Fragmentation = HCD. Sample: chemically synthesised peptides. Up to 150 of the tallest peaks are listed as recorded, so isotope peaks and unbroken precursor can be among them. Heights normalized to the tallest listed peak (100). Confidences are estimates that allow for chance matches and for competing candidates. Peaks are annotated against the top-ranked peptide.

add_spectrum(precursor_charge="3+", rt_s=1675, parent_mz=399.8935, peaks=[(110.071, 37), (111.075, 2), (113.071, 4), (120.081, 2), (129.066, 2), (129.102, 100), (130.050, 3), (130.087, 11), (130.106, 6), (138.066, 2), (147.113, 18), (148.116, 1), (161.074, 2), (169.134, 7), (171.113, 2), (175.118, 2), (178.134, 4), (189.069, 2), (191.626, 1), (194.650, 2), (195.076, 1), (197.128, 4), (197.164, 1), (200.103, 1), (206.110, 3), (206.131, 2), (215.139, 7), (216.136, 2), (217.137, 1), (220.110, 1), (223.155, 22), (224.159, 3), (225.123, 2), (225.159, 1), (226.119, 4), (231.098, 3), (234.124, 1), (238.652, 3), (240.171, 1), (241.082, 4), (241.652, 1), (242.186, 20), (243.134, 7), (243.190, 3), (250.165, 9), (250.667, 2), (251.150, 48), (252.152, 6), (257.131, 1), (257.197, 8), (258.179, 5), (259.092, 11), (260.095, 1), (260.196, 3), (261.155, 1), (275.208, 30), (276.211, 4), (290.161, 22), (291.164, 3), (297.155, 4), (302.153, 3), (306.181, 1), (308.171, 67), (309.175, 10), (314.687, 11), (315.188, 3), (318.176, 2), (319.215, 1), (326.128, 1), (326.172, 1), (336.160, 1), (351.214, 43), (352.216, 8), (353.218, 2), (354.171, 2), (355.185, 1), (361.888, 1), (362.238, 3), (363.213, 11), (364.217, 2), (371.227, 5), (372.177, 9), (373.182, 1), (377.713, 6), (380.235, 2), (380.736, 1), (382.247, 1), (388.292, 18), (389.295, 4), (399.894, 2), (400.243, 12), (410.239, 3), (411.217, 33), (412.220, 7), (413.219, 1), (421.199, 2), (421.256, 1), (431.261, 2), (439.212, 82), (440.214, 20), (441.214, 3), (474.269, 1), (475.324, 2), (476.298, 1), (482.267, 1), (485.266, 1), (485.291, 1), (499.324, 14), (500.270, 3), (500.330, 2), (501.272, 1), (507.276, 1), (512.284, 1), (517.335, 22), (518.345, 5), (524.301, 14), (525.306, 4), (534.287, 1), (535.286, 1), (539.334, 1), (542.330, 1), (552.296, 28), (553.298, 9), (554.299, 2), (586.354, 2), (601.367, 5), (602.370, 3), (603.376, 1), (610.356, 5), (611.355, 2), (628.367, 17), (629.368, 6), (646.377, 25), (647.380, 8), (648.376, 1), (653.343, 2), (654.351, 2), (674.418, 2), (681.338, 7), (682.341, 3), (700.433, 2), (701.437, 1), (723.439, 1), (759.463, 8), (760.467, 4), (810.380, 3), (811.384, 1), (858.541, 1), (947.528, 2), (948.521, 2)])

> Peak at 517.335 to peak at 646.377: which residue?
Gap 129.042: glutamate (E), residue mass 129.043.

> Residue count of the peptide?
Residue count: 10.

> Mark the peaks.
147.113 y1 +K
275.208 y2 +K
388.292 y3 +L
194.650 y3 2+
517.335 y4 +E
646.377 y5 +E
759.463 y6 +L
380.235 y6 2+
947.528 y8 +GM
474.269 y8 2+
251.150 b2 +HL
308.171 b3 +G
439.212 b4 +M
220.110 b4 2+
552.296 b5 +L
681.338 b6 +E
810.380 b7 +E
129.102 y1-H2O
130.087 y1-NH3
257.197 y2-H2O
258.179 y2-NH3
499.324 y4-H2O
250.165 y4-H2O 2+
628.367 y5-H2O
314.687 y5-H2O 2+
371.227 y6-H2O 2+
290.161 b3-H2O
421.199 b4-H2O
534.287 b5-H2O
223.155 a2
411.217 a4
524.301 a5
653.343 a6
399.894 prec 3+
161.074 int(GM-CO)
171.113 int(LG)
189.069 int(GM)
215.139 int(LE-CO)
225.123 int(LE-H2O)
231.098 int(EE-CO)
241.082 int(EE-H2O)
242.186 int(LK)
243.134 int(LE)
259.092 int(EE)
302.153 int(LGM)
372.177 int(LEE)
500.270 int(EELK)
110.071 Imm-H
111.075 Imm-H M+1
130.106 y1-H2O M+1
148.116 y1 M+1
224.159 a2 M+1
243.190 int(LK) M+1
250.667 y4-H2O 2+ M+1
252.152 b2 M+1
260.095 int(EE) M+1
276.211 y2 M+1
291.164 b3-H2O M+1
309.175 b3 M+1
315.188 y5-H2O 2+ M+1
373.182 int(LEE) M+1
380.736 y6 2+ M+1
389.295 y3 M+1
412.220 a4 M+1
440.214 b4 M+1
441.214 b4 M+2
500.330 y4-H2O M+1
501.272 int(EELK) M+1
525.306 a5 M+1
553.298 b5 M+1
554.299 b5 M+2
629.368 y5-H2O M+1
647.380 y5 M+1
654.351 a6 M+1
682.341 b6 M+1
760.467 y6 M+1
811.384 b7 M+1

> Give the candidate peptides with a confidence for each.
  HLGMLEELKK (secure)

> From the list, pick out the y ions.
y1, y2, y3, y4, y5, y6 and y8.

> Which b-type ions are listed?
b2, b3, b4, b5, b6 and b7.

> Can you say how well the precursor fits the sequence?
Calculated m/z 399.8935 implies an error of 0.0 ppm.

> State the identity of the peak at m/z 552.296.
m/z 552.296 is identified as b5, representing the first 5 residues (HLGML), charge 1+.